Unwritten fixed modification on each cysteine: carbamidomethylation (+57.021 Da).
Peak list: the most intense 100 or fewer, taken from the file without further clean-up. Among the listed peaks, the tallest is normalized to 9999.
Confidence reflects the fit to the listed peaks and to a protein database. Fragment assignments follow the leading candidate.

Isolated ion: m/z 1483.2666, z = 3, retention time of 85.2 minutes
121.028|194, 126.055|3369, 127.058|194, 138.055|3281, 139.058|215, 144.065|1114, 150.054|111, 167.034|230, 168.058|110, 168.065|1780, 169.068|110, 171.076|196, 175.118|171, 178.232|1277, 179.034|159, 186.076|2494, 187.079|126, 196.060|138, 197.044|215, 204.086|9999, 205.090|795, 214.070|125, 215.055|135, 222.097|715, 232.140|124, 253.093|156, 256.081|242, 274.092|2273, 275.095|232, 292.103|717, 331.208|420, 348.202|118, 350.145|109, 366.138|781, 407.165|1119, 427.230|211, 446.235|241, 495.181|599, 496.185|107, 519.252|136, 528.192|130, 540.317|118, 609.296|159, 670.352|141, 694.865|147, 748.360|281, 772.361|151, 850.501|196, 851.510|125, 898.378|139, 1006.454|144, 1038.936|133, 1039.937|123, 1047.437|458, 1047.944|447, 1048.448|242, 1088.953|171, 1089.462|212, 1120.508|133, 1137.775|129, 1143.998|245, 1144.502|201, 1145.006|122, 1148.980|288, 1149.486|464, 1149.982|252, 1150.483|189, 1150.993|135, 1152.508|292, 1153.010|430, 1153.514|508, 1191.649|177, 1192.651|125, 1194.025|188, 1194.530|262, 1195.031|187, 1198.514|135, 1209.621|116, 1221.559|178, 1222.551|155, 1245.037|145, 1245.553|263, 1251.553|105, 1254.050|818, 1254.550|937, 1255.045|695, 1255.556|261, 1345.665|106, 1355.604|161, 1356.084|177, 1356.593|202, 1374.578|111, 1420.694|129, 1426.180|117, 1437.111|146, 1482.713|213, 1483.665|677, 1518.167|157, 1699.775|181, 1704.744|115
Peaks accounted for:
  138.06 oxonium HexNAc fragment
  139.06 oxonium HexNAc fragment 13C
  144.07 oxonium HexNAc fragment
  168.07 oxonium HexNAc-2H2O
  169.07 oxonium HexNAc-2H2O 13C
  175.12 y1+
  186.08 oxonium HexNAc-H2O
  187.08 oxonium HexNAc-H2O 13C
  204.09 oxonium HexNAc
  205.09 oxonium HexNAc 13C
  232.14 y2+
  253.09 int. HD
  331.21 y3+
  348.20 b3+
  350.15 int. PHD
  366.14 oxonium HexHexNAc
  446.24 y4+
  528.19 oxonium Hex2HexNAc
  609.30 y5+
  772.36 y6+
  898.38 b7+
  1006.45 y8+
  1038.94 y17-NH3++
  1047.44 y17++
  1047.94 y17++ 13C
  1048.45 y17++ 13C2
  1120.51 y9+
  1152.51 Y0++
  1153.01 Y0++ 13C
  1153.51 Y0++ 13C2
  1221.56 y10+
  1254.05 Y1++
  1254.55 Y1++ 13C
  1255.05 Y1++ 13C2
  1255.56 Y1++ 13C3
Candidates:
  LPHDCFQNATNSFYYDVGR carrying about 2143 Da of N-glycan of unsettled composition, taking the precursor as the M+1 isotope peak, probability 0.90

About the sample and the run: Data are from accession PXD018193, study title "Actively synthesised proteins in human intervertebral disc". Sample source (organism): Homo sapiens. The sample: material: annulus fibrosus; treatment: ex vivo explant culture with heavy arginine and lysine in hypoxia (1% oxygen); time: 7 days; medium: arginine- and lysine-free alpha-MEM with 10% dialysed FBS, Arg6 and Lys4. Proteins were digested with trypsin. Instrument used: Orbitrap Fusion Lumos. Fragmentation used: HCD.